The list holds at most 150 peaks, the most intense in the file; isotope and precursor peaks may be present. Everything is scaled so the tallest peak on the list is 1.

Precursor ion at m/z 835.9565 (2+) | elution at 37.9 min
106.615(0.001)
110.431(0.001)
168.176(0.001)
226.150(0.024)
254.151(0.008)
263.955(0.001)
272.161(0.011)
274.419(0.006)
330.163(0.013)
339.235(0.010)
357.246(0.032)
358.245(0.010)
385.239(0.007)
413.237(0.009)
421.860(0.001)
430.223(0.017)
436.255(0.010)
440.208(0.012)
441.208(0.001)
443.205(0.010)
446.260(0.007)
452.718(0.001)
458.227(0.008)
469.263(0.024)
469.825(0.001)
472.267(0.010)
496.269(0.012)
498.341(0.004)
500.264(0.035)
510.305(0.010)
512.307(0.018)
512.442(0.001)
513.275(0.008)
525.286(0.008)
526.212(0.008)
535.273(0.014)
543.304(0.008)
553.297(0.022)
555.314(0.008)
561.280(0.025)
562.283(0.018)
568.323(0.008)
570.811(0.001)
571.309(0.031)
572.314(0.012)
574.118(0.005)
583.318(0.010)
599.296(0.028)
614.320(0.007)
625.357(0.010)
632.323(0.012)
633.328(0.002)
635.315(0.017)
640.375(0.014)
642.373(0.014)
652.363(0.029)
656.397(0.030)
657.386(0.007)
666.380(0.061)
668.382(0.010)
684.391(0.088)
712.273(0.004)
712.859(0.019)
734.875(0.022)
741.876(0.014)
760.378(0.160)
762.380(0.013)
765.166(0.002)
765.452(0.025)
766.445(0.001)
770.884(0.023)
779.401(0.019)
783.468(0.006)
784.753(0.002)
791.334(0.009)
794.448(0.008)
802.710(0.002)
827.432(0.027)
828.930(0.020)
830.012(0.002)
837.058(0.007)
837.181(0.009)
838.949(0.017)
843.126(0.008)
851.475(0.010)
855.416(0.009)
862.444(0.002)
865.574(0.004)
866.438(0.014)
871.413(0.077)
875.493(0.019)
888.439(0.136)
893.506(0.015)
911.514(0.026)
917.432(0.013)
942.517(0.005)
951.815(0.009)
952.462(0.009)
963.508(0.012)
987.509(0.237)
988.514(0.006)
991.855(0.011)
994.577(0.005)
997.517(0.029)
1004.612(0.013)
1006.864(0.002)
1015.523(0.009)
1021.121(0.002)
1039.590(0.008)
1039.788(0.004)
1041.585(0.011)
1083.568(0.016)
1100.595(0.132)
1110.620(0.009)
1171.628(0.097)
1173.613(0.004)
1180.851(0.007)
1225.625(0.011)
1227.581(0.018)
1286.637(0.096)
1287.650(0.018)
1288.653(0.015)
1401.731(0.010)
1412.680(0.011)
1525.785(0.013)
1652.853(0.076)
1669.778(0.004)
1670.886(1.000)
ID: IGTLDALVQQADDLAK 0.90
Molecular formula: C72H123N19O26; Error: +5.9 ppm; Explained intensity: 75%; Bonds covered: 11 of 15; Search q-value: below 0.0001; Protein match: V-type proton ATPase subunit C (PDIGIT_LOCUS7317, A0A9W4UE56); Protein positions: 50-65; Species: Periconia digitata; Observed mass: 1669.898 Da
Peak assignments:
254.151,b3-H2O
272.161,b3
330.163,int TLD
357.246,a4
385.239,b4
413.237,int LDAL
446.260,y4
500.264,b5
553.297,b6-H2O
561.280,y5
562.283,y5 13C
571.309,b6
572.314,b6 13C
614.320,y6-H2O
632.323,y6
633.328,y6 13C
635.315,y12-NH3^2
656.397,a7
666.380,b7-H2O
684.391,b7
760.378,y7
765.452,b8-H2O
770.884,y15-NH3^2
779.401,y15^2
783.468,b8
827.432,parent-NH3^2
871.413,y8-NH3
888.439,y8
893.506,b9-H2O
911.514,b9
987.509,y9
988.514,y9 13C
1039.590,b10
1083.568,y10-NH3
1100.595,y10
1110.620,b11
1171.628,y11
1225.625,b12
1286.637,y12
1287.650,y12 13C
1288.653,y12 13C2
1670.886,parent

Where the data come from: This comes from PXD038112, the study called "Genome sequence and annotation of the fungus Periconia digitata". Biological source: Periconia digitata. Conditions of this sample: strain: Y3 (CNCM I-4278); material: mycelium. Digestion was done with trypsin. Mass spectrometer used: timsTOF Pro.